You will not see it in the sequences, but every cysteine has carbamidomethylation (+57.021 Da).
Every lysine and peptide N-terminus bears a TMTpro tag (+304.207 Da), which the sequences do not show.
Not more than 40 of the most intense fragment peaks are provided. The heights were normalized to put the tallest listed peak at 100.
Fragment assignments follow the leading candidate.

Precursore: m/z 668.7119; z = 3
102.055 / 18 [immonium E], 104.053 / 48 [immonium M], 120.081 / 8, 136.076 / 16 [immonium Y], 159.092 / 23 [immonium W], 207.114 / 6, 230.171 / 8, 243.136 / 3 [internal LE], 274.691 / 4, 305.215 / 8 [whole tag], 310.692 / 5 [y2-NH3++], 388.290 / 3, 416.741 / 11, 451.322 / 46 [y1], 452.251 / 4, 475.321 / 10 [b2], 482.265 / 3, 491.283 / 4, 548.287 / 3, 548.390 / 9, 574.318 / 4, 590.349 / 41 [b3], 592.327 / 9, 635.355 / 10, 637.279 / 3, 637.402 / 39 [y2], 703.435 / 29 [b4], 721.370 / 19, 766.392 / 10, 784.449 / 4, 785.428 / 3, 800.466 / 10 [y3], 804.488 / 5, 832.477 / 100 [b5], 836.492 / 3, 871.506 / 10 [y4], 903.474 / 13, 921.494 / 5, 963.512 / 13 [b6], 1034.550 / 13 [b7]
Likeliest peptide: GLDLEMAVAYWK
How sure: 99%
Monoisotopic mass: 2003.1047 Da
Precursor error: +4.6 ppm
Bond coverage: 10 of 11
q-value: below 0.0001
From protein: DCN1-like protein 2 (Dcun1d2, Q8BZJ7)
Organism: Mus musculus
Residues the ladder does not order: G1-L2

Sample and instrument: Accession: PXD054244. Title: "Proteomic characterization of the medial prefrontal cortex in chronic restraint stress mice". This sample is of Mus musculus origin. Digestion of the proteins employed trypsin. Instrument | Orbitrap Fusion Lumos.